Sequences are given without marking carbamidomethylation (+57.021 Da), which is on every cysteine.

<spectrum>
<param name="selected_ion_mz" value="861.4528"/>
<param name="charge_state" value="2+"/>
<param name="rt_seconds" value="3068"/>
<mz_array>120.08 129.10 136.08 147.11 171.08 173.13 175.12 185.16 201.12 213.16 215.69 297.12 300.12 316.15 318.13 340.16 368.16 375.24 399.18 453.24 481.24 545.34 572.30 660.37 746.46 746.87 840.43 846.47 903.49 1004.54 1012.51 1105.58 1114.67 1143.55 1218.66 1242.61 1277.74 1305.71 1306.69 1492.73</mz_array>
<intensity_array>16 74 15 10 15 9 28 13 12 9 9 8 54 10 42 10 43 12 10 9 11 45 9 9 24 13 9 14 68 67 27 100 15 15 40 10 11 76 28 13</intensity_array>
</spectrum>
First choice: STEVSLTTGSVDGLSIR (almost certain)
Chemical formula: C71H124N20O29
Error: +3.9 ppm
Matched intensity: 49%
Bonds covered: 9 of 16
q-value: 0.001
Protein: Molybdenum binding protein putative transcriptional repressor for molybdate uptake (FRAAL6448, Q0RBV9)
Organism: Frankia alni
Neutral mass: 1720.891 Da
Order not shown by the fragments: S1-E3, V4-L6, S10-V11, G13-L14, S15-I16
Annotation:
y1 175.12
y3 375.24
y5 545.34
y6 660.37
y8 846.47
y9 903.49
y10 1004.54
y11 1105.58
b3 318.13
b2-H2O 171.08
b3-H2O 300.12
b4-H2O 399.18
internal SL-CO 173.13
internal SL 201.12
internal EVS 316.15

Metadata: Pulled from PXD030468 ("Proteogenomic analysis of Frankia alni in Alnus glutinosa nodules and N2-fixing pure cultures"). The sample was prepared from Frankia alni. Proteogenomic comparison of the nitrogen-fixing actinobacterium Frankia alni in symbiosis (Alnus glutinosa root nodules, 21 days after inoculation) with nitrogen-replete pure cultures grown on propionate and ammonium. Proteins were quantified by spectral counting to find those more or less abundant in nodules. Experimental condition: strain: ACN14a. Protease used: trypsin. Acquisition was done on Q Exactive HF.